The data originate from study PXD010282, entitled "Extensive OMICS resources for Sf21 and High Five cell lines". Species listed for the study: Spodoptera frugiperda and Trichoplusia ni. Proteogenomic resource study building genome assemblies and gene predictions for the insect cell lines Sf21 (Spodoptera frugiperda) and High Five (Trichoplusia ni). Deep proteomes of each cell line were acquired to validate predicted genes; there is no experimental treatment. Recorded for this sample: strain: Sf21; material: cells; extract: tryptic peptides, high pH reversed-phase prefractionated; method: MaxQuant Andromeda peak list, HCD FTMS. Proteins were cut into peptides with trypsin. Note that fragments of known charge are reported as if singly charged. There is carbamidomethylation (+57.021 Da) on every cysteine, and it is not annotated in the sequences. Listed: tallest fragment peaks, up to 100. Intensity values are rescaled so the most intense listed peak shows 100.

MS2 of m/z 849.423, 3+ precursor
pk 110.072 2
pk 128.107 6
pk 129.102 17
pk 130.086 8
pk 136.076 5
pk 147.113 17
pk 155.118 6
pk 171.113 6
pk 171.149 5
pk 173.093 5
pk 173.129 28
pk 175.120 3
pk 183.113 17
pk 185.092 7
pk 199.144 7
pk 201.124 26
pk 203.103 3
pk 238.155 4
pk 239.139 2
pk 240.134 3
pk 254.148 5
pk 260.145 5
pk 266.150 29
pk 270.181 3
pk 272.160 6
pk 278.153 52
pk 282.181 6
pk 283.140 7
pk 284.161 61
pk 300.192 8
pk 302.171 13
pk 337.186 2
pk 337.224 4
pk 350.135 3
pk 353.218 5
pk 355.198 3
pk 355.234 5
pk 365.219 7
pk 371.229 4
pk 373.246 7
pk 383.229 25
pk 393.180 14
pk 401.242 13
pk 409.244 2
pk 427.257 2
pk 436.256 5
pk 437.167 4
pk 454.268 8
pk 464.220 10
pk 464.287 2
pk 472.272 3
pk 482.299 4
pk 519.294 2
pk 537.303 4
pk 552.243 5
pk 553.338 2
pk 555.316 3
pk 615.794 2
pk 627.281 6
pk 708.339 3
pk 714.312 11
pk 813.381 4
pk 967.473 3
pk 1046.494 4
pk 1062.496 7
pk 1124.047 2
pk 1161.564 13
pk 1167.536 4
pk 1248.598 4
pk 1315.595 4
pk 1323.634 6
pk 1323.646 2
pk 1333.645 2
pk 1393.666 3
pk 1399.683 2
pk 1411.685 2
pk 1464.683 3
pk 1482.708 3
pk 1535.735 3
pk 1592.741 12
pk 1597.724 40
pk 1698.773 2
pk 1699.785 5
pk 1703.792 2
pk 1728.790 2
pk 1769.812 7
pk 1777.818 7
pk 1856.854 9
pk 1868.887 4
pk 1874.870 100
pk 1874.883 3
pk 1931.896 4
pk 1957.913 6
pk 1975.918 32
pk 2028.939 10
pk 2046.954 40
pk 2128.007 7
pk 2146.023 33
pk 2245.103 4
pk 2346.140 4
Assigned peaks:
147.113 → y1
278.153 → y2
393.180 → y3
464.220 → y4
627.281 → y5
714.312 → y6
813.381 → y7
1167.536 → y10
1323.634 → y11
1592.741 → y14
1777.818 → y16
1874.870 → y17
1975.918 → y18
2046.954 → y19
2146.023 → y20
2245.103 → y21
2346.140 → y22
201.124 → b2
302.171 → b3
401.242 → b4
129.102 → y1-H2O
130.086 → y1-NH3
260.145 → y2-H2O
1856.854 → y17-H2O
1957.913 → y18-H2O
2028.939 → y19-H2O
2128.007 → y20-H2O
183.113 → b2-H2O
284.161 → b3-H2O
383.229 → b4-H2O
482.299 → b5-H2O
553.338 → b6-H2O
173.129 → a2
373.246 → a4
171.113 → int(VA)
171.149 → int(VV-CO)
173.093 → int(AT)
185.092 → int(TT-H2O)
199.144 → int(VV)
203.103 → int(TT)
254.148 → int(VAT-H2O)
270.181 → int(VVA)
272.160 → int(VAT)
282.181 → int(TVV-H2O)
283.140 → int(PGQ)
300.192 → int(TVV)
350.135 → int(YAD)
371.229 → int(TVVA)
437.167 → int(SYAD)
552.243 → int(PGQGPD)
136.076 → imm. Y
Best match: VTTVVATPGQGPDRPQEVSYADMK, confident, 99%
Monoisotopic mass: 2545.2483 Da; Intensity explained: 74%; Bonds covered: 17 of 23; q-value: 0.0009; Residues the ladder does not order: V1-T2, G9-Q10, G11-D13, P15-E17